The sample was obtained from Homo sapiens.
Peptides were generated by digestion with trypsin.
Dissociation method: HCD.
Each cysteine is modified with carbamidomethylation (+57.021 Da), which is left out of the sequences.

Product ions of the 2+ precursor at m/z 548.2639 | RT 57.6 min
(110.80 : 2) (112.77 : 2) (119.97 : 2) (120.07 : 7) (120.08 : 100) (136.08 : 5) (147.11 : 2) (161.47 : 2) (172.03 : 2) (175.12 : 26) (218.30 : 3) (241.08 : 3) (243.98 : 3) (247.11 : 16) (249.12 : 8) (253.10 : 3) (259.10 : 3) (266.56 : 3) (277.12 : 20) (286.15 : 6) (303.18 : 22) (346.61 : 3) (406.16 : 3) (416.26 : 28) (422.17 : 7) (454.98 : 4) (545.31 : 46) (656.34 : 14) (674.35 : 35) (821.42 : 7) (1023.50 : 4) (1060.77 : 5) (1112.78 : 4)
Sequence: (pyro)-QYFEEIQR (firm, 99%)
Chemical formula: C50H70N12O16
Calculated mass: 1094.5033 Da
Precursor mass error: +9.1 ppm
Share of listed intensity explained: 88%
Backbone bonds with an ion: 6 of 7
From protein: Nuclear receptor coactivator 5 (NCOA5, Q9HCD5)
Protein positions: 183-190
Protein's organism: Homo sapiens
Neutral mass: 1094.513 Da
Order not fixed by the main ion series: Q1-Y2
Identified fragments: 175.12 = y1, 303.18 = y2, 416.26 = y3, 545.31 = y4, 674.35 = y5, 821.42 = y6, 422.17 = b3, 286.15 = y2-NH3, 656.34 = y5-H2O, 247.11 = a2, 241.08 = EE-H2O internal, 249.12 = FE-CO internal, 259.10 = EE internal, 277.12 = FE internal, 406.16 = FEE internal, 120.08 = imm F, 136.08 = imm Y